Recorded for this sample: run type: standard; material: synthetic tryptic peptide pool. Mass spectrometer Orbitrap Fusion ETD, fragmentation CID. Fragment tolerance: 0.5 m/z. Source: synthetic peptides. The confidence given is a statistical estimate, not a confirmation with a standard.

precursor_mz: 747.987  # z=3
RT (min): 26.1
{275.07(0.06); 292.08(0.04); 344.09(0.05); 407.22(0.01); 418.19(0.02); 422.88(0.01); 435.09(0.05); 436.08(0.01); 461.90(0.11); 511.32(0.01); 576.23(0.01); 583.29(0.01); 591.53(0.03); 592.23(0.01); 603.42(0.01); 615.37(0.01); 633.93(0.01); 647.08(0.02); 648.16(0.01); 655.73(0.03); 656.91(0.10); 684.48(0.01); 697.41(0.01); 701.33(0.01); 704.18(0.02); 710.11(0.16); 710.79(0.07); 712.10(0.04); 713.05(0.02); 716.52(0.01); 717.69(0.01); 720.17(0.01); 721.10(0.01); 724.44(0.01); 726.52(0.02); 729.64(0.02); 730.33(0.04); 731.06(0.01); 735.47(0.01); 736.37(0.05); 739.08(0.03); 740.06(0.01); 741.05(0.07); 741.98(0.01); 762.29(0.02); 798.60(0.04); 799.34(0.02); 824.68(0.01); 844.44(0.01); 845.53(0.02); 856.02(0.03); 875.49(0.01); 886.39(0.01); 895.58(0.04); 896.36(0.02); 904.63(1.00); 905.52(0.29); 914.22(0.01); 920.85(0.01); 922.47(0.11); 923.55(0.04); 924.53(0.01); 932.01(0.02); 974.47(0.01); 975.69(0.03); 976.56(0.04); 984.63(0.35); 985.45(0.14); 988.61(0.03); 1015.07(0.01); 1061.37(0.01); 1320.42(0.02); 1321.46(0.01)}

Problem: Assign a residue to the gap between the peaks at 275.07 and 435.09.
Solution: They sit 160.02 apart, and that matches cysteine (C) with carbamidomethylation (residue mass 160.03).

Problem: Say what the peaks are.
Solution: [(275.07, "b3"), (435.09, "b4"), (436.08, "b4 isotope"), (461.90, "y8 2+"), (591.53, "y10 2+"), (655.73, "y11 2+"), (656.91, "y17 3+"), (710.11, "y18 3+"), (741.05, "y13 2+"), (798.60, "y14 2+"), (856.02, "y15 2+"), (895.58, "y16-H2O 2+"), (904.63, "y16 2+"), (922.47, "y8"), (923.55, "y8 isotope"), (984.63, "y17 2+"), (1320.42, "b12"), (1321.46, "b12 isotope")]

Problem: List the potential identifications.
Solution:
1. GGC(+57.02)C(+57.02)PDDGLEC(+57.02)VPTGQHQVR | 0.99

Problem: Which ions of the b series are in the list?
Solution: b3, b4 and b12.